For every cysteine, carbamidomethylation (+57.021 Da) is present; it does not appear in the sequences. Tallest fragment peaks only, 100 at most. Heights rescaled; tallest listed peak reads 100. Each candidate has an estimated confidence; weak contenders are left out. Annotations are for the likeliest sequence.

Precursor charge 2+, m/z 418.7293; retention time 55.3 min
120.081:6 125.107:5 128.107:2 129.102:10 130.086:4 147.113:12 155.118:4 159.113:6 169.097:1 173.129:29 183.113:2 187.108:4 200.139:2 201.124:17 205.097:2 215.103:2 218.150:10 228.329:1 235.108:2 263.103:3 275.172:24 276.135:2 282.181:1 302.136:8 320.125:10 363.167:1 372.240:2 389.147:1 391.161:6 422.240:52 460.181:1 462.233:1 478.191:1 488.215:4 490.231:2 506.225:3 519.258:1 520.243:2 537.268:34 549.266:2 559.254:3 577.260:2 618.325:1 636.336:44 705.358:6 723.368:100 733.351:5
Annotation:
- 723.368: y7
- 422.240: y4
- 636.336: y6
- 537.268: y5
- 173.129: a2
- 275.172: y3
- 201.124: b2
- 147.113: y1
- 129.102: y1-18
- 218.150: y2
- 320.125: int DFG
- 302.136: int SVD
- 159.113: int SV-28
- 391.161: int DFGA
- 705.358: y7-18
- 120.081: Imm-F
- 130.086: y1-17
- 187.108: int SV
- 263.103: int DF
- 276.135: int FGA
- 235.108: int DF-28
- 205.097: int FG
- 215.103: int VD
- 183.113: b2-18
- 520.243: y5-17
- 200.139: y2-18
- 618.325: y6-18
- 169.097: int SV-18
- 282.181: b3-18
- 519.258: y5-18
Peptide: LSVDFGAK (prob. 0.99)
PTMs: none
Elemental formula: C38H61N9O12
Backbone bonds with an ion: 7 of 7
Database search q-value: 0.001
Protein: Transferrin-binding protein 2 (tbpB_2, A0AAX2J797)
Species: Kingella kingae

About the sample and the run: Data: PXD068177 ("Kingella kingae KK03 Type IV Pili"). Sample: Kingella kingae PYKK081. Recorded for this sample: strain: KK03; genotype: wild type; material: purified type IV pili; medium: chocolate agar. Digested with trypsin. Mass spectrometer: Orbitrap Exploris 480.